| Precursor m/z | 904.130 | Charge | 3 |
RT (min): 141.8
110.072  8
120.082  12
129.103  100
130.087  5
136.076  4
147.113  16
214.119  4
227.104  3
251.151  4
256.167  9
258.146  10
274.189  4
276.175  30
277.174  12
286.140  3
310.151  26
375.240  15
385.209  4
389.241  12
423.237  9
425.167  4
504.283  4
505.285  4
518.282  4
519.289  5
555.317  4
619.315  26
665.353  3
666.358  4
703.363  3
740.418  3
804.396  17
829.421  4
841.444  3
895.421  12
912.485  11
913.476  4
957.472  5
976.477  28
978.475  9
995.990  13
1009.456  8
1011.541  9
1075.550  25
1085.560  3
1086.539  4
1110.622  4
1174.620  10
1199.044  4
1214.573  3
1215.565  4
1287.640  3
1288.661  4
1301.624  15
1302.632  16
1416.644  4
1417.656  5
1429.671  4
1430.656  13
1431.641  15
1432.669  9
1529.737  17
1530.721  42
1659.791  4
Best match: GLKGRHEKFKVESEQQ(+0.98)YFEIEK
Conf.: fair, 70%
Could also be: GLKGRHEKFKVESEQ(+0.98)QYFEIEK (speculative, 15%)
The fragments leave the site open.
Protein's organism: Homo sapiens
Neutral mass: 2709.368 Da
Peak labels (top candidate):
  147.113 y1
  389.241 y3
  518.282 y4
  665.353 y5
  957.472 y7
  1214.573 y9
  1430.656 y11
  129.103 y1-H2O
  130.087 y1-NH3
  258.146 y2-H2O
  740.418 b13-NH3 2+
  110.072 Imm-H
  120.082 Imm-F
  136.076 Imm-Y
Looks chimeric with: TAHLDEEVNKGDILVVATGQPEM(+15.99)VK (3+, m/z 903.80): b3 310.151, b4 423.237, y5 619.315, y7 804.396, b8 895.421, y9 976.477, b9 1009.456, y10 1075.550, y11 1174.620

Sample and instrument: The sample was obtained from Homo sapiens. The fragments were produced by HCD.